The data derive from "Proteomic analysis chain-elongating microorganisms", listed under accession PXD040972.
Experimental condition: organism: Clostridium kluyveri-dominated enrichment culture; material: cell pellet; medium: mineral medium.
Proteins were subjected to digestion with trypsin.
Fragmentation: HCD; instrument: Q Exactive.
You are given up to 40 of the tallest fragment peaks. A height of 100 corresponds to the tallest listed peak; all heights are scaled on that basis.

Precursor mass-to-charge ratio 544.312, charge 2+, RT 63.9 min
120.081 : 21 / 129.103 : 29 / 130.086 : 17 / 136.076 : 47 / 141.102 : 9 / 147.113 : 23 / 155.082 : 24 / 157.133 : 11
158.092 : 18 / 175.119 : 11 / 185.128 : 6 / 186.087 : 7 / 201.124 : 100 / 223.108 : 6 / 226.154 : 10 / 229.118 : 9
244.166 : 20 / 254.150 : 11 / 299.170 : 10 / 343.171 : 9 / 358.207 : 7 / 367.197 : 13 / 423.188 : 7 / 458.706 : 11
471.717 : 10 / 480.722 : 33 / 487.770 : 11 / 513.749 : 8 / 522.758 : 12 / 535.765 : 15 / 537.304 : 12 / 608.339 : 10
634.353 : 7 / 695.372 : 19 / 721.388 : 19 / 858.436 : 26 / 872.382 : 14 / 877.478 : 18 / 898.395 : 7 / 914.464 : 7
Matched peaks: 147.113 y1 +K | 244.166 y2 +P | 358.207 y3 +N | 634.353 y5 +YL | 721.388 y6 +S | 877.478 y8 +GV | 487.770 y9 2+ +P | 129.103 y1-H2O | 130.086 y1-NH3 | 226.154 y2-H2O | 254.150 int(PGV) | 136.076 Y immonium
ID: IPGVSYLNPK (99%)
Modifications: none
Chemical formula: C51H82N12O14
Theoretical neutral mass: 1086.6073 Da
Intensity explained: 33%
Cleavages seen: 7 of 9